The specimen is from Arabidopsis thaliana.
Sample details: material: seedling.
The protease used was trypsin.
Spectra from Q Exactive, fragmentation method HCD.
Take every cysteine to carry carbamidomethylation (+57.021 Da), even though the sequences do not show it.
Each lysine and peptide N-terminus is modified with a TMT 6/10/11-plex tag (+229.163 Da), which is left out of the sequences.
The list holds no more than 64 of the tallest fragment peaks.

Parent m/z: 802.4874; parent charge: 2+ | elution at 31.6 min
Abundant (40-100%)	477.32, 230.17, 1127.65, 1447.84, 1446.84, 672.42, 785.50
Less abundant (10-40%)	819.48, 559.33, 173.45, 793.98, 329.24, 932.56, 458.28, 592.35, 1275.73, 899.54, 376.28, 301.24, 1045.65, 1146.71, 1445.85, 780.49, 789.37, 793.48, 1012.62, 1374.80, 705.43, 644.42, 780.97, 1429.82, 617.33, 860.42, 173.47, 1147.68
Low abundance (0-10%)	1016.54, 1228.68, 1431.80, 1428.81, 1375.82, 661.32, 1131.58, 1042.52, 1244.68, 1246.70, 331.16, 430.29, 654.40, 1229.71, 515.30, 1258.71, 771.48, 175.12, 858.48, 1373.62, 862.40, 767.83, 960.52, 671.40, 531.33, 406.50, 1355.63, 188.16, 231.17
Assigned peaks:
| m/z | ion |
|---|---|
| 230.17 | cleaved tag |
| 301.24 | a1 |
| 329.24 | b1 |
| 376.28 | y1 |
| 430.29 | a2 |
| 458.28 | b2 |
| 477.32 | y2 |
| 531.33 | a3 |
| 559.33 | b3 |
| 592.35 | y3 |
| 644.42 | a4 |
| 654.40 | b4-H2O |
| 672.42 | b4 |
| 705.43 | y4 |
| 785.50 | b5 |
| 793.48 | precursor-H2O(2+) |
| 793.98 | precursor-NH3(2+) |
| 819.48 | y5 |
| 899.54 | b6 |
| 932.56 | y6 |
| 1012.62 | b7 |
| 1045.65 | y7 |
| 1127.65 | b8 |
| 1146.71 | y8 |
| 1228.68 | b9 |
| 1258.71 | y9-NH3 |
| 1275.73 | y9 |
Suggested sequence: VETLLNLDTK, probability 99%
Formula: C66[13C]8H128N14[15N]2O22
Calculated monoisotopic mass: 1602.9598 Da
Mass error: +0.3 ppm
Intensity explained: 66%
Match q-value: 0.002
Measured neutral mass: 1602.960 Da
Order not fixed by the main ion series: none